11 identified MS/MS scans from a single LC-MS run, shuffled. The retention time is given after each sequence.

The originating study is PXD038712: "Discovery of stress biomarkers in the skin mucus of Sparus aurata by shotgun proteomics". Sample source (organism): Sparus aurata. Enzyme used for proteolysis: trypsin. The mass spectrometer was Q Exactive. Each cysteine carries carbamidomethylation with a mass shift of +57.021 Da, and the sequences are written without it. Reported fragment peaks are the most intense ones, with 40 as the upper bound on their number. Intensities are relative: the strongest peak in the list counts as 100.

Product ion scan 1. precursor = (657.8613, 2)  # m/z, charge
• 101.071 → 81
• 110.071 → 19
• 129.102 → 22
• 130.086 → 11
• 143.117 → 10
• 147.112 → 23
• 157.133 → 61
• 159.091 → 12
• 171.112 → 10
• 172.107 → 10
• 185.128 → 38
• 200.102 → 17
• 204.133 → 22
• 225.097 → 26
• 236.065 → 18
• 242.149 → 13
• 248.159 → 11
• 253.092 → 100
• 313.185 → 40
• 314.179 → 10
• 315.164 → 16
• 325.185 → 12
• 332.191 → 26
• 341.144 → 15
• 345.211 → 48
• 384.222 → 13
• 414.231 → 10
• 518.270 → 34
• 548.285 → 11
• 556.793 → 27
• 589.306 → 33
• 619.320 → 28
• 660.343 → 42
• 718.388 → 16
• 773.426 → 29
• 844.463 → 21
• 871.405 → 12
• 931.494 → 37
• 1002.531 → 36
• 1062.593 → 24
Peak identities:
mz,ion
101.071,Q immonium
129.102,y1-H2O
130.086,y1-NH3
147.112,y1
157.133,a2
159.091,W immonium
172.107,int QA-CO
185.128,b2
200.102,int QA
204.133,y2
242.149,int LQ
313.185,b3
314.179,y3-H2O
315.164,y3-NH3
332.191,y3
384.222,b4
518.270,y4
556.793,y11-H2O^2
589.306,y5
660.343,y6
773.426,y7
844.463,y8
931.494,y9
1002.531,y10
Call: ALQASALAAWQGK - near certain, 99%
Recorded at 85.0 min

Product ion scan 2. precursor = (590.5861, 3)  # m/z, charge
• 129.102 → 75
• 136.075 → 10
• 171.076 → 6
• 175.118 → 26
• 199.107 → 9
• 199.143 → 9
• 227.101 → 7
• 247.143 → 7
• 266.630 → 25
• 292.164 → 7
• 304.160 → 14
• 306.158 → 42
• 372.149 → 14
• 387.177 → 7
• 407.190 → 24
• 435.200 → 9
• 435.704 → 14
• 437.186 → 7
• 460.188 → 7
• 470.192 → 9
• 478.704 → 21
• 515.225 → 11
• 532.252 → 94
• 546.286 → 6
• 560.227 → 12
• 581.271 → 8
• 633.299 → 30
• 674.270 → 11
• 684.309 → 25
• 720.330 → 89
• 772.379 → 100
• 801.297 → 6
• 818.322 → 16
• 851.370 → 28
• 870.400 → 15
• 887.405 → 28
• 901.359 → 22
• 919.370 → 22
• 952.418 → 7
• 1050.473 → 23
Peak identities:
mz,ion
171.076,b3-NH3^2
175.118,y1
199.107,int TP
227.101,int PE
266.630,y4^2
306.158,y2
372.149,b7-H2O^2
435.200,y3
460.188,b9^2
515.225,y4-NH3
532.252,y4
560.227,b5
633.299,y5
674.270,b6
720.330,y6
801.297,b8-NH3
818.322,b8
851.370,y7
901.359,b9-H2O
919.370,b9
952.418,y8
Call: KNDSDNSGTMSTPEMR - near certain, 99%
Probable second peptide in the scan: KYDPELEER, charge 2, m/z 589.79; its peaks: b2 292.164, y2 304.160, b3 407.190, y4 546.286, y6 772.379, y7 887.405, y8 1050.473
Recorded at 24.7 min

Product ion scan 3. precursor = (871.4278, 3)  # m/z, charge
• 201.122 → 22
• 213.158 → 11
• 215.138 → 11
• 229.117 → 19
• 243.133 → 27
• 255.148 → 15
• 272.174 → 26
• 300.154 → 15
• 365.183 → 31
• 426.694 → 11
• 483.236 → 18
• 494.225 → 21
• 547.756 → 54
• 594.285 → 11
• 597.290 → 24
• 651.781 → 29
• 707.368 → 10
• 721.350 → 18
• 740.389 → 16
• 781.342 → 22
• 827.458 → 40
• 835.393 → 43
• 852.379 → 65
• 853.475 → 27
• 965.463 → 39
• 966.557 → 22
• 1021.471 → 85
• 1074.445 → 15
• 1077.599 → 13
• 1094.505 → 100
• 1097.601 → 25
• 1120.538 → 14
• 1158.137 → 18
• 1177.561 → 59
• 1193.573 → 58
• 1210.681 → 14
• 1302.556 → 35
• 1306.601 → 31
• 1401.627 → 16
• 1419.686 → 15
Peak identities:
mz,ion
213.158,int VL
215.138,b2
243.133,int LE
300.154,int LEG
365.183,y3
426.694,b9^2
483.236,b10^2
494.225,y4
547.756,b11^2
597.290,b12^2
721.350,y6
781.342,b8
835.393,y7
852.379,b9
965.463,b10
1021.471,y8
1094.505,b11
1120.538,y9
1177.561,y10
1193.573,b12
1306.601,y11
1419.686,y12
Call: TLGHGDAEALEVLEGVWNNLESMK - near certain, 99%
Probable second peptide in the scan: VEGELRDICDDVLMLLDDHLIK, charge 3, m/z 871.11; its peaks: b2 229.117, y6 740.389, y7 853.475, y8 966.557, y9 1097.601, y10 1210.681, b11 1302.556, b12 1401.627
Recorded at 151.9 min

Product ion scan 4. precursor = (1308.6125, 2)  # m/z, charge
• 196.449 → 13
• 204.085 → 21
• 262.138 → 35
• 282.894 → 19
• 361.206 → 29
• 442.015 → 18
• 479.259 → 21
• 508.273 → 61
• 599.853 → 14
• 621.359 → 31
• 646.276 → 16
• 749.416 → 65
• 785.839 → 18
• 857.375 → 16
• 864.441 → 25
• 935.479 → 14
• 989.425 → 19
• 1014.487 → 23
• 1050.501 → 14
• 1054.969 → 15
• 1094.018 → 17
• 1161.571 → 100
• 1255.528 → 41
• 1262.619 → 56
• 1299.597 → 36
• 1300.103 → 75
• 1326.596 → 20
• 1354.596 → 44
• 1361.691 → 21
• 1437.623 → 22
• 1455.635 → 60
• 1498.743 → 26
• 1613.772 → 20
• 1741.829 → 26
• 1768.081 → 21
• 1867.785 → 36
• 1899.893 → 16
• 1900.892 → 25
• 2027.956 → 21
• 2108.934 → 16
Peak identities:
mz,ion
262.138,y2
361.206,y3
508.273,y4
621.359,y5
646.276,b8
749.416,y7
857.375,b11-H2O
864.441,y8
935.479,y9
989.425,b23-H2O^2
1014.487,y21^2
1054.969,b24^2
1161.571,y11
1255.528,b15
1262.619,y12
1299.597,precursor-H2O^2
1300.103,precursor-NH3^2
1326.596,a16
1354.596,b16
1361.691,y13
1437.623,b17-H2O
1455.635,b17
1498.743,y14
1613.772,y15
1741.829,y17
1867.785,b21
1899.893,y19
1900.892,y19 iso1
2027.956,y21
2108.934,b24
Call: AGSSQSAGASAGADHVTPEADGALFVDK - near certain, 99%
Recorded at 70.8 min

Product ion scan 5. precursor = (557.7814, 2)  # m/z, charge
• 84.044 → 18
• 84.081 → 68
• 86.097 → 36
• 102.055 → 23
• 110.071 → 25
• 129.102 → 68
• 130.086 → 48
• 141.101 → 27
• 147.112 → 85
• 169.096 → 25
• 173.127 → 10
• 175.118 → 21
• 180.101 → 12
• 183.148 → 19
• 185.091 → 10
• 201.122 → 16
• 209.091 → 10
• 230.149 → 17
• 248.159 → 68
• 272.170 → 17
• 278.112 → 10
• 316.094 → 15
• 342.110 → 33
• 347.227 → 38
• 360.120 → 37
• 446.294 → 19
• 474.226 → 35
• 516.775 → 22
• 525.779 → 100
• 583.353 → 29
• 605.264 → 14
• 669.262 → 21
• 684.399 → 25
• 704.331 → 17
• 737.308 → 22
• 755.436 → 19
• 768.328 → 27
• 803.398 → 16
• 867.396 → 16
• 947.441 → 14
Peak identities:
mz,ion
84.044,a1
84.081,K-NH3 immonium
110.071,H immonium
129.102,y1-H2O
130.086,y1-NH3
147.112,y1
173.127,int VT-CO
185.091,a2
201.122,int VT
230.149,y2-H2O
248.159,y2
342.110,b3-H2O
347.227,y3
360.120,b3
446.294,y4
525.779,precursor-CH4SO^2
583.353,y5
605.264,b6-CH4SO
669.262,b6
684.399,y6
704.331,b7-CH4SO
755.436,y7
768.328,b7
803.398,b8-CH4SO
867.396,b8
Call: [Gln->pyro-Glu]-QTM[Oxidation]ATHVVTK - near certain, 99%
Recorded at 22.6 min

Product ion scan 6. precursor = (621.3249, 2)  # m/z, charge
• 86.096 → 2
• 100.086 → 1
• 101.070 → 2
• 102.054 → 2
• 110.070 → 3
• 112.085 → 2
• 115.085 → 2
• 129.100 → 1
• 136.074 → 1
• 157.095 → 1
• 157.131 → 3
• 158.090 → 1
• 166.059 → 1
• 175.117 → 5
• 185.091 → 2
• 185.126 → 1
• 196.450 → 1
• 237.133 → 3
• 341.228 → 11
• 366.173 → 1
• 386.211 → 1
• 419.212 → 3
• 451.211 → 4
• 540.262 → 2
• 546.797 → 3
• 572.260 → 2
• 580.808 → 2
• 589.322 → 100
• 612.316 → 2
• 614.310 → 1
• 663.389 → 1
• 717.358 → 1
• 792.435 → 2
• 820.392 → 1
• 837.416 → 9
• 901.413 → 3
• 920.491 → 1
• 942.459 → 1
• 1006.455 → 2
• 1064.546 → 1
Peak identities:
mz,ion
86.096,L/I immonium
101.070,Q immonium
102.054,E immonium
112.085,R-NH3 immonium
157.131,a2
158.090,y1-NH3
175.117,y1
185.126,b2
341.228,b3
386.211,y3-CH4SO
419.212,y7-CH4SO^2
451.211,y7^2
589.322,precursor-CH4SO^2
612.316,precursor-H2O^2
663.389,b6
792.435,b7
837.416,y7-CH4SO
901.413,y7
920.491,b8
Call: ALRPPQEQM[Oxidation]R - near certain, 99%
Recorded at 21.7 min

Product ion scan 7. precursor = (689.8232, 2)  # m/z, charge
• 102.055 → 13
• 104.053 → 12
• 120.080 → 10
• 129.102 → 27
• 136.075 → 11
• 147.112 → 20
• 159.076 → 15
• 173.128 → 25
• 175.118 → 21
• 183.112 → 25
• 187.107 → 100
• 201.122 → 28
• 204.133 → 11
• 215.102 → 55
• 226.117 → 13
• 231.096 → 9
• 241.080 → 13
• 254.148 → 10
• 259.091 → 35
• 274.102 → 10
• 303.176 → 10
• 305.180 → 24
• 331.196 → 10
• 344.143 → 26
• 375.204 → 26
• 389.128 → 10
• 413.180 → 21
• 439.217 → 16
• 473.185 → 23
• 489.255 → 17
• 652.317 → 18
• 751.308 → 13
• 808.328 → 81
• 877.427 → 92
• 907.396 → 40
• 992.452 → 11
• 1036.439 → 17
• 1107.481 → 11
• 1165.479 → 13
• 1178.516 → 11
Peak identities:
mz,ion
136.075,Y immonium
173.128,a2
175.118,y1
183.112,b2-H2O
201.122,b2
254.148,b3-H2O
303.176,y2
439.217,y6^2
489.255,y3
652.317,y4
877.427,y6
992.452,y7
1107.481,y8
1178.516,y9
Call: VTADDPQYWQR - near certain, 99%
Recorded at 67.0 min

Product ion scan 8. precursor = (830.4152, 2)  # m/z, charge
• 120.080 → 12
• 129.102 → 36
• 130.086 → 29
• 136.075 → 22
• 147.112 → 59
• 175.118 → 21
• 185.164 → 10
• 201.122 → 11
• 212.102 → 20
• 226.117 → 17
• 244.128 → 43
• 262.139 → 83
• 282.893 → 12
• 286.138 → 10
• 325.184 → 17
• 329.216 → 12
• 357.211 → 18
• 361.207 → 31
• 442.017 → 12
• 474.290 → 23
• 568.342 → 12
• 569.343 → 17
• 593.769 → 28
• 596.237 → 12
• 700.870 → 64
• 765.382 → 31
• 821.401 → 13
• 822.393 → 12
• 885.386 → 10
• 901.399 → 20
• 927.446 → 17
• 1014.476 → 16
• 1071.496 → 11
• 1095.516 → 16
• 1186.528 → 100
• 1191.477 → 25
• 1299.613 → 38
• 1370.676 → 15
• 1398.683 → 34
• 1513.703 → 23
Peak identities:
mz,ion
129.102,y1-H2O
130.086,y1-NH3
147.112,y1
244.128,y2-H2O
262.139,y2
286.138,int LGD
361.207,y3
474.290,y4
593.769,b11^2
700.870,y12^2
821.401,precursor-H2O^2
901.399,b8
1014.476,b9
1071.496,b10
1186.528,b11
1299.613,b12
1398.683,b13
1513.703,b14
Call: GSDVRQEELGDLVDK - near certain, 99%
Recorded at 62.4 min

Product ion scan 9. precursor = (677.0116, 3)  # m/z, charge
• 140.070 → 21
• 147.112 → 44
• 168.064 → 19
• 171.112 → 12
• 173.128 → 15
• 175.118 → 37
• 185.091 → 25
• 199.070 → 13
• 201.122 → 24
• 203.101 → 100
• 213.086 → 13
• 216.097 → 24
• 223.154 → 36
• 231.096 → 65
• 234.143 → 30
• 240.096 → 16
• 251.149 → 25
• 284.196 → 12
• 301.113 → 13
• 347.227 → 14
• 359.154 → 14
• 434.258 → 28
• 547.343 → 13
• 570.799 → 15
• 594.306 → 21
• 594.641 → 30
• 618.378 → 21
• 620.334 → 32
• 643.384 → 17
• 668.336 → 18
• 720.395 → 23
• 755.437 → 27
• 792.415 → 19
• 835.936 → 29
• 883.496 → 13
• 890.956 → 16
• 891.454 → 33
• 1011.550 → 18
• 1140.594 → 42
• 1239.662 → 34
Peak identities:
mz,ion
147.112,y1
173.128,int SI-CO
201.122,int SI
203.101,a2
213.086,b2-H2O
216.097,int QS
231.096,b2
234.143,y2
347.227,y3
359.154,b3
434.258,y4
547.343,y5
570.799,y10^2
618.378,y6
620.334,y11^2
720.395,y13^2
755.437,y7
792.415,y15^2
835.936,y16^2
883.496,y8
890.956,y17-H2O^2
891.454,y17-NH3^2
1011.550,y9
1140.594,y10
1239.662,y11
Call: TEQSGSSIVEQQHALSLSK - near certain, 99%
Recorded at 53.7 min

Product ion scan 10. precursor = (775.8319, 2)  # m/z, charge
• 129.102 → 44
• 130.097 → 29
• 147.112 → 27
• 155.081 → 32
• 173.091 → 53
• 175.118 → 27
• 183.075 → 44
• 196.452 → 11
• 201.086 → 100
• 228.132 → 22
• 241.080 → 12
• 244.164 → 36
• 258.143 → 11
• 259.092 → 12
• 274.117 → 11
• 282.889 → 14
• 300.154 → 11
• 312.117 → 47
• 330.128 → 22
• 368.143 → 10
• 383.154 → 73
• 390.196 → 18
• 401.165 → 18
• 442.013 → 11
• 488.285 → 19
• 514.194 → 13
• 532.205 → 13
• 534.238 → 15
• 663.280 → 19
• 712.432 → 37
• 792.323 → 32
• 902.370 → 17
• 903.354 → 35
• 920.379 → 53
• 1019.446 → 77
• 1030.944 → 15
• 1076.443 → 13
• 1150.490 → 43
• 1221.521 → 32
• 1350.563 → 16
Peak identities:
mz,ion
129.102,y1-H2O
147.112,y1
173.091,a2
183.075,b2-H2O
201.086,b2
228.132,int VQ
241.080,int EE-H2O
258.143,y2-H2O
259.092,int EE
312.117,b3-H2O
330.128,b3
383.154,b4-H2O
401.165,b4
514.194,b5-H2O
532.205,b5
534.238,y4
663.280,y5
792.323,y6
902.370,y7-H2O
903.354,y7-NH3
920.379,y7
1019.446,y8
1150.490,y9
1221.521,y10
1350.563,y11
Call: EAEAMVQEEEEEK - near certain, 99%
Recorded at 34.4 min

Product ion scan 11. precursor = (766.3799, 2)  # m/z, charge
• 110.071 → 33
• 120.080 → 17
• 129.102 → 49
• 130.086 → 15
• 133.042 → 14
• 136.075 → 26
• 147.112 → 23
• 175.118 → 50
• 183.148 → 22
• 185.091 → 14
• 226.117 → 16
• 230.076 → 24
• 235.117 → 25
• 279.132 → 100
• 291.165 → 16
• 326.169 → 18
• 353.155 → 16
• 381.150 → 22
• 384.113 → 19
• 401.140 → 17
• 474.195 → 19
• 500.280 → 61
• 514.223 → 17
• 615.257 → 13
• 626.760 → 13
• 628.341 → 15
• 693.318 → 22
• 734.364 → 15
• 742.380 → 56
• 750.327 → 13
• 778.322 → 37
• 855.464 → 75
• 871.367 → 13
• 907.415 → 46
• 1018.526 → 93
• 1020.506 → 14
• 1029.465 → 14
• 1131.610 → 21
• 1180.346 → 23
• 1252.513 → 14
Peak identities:
mz,ion
136.075,Y immonium
175.118,y1
226.117,int QP
230.076,b2
326.169,int PLD
384.113,b4-NH3
401.140,b4
500.280,y4
514.223,b5
628.341,y5
742.380,y6
855.464,y7
1018.526,y8
1131.610,y9
Call: DNGNLYLNQPLDR - near certain, 99%
Recorded at 80.6 min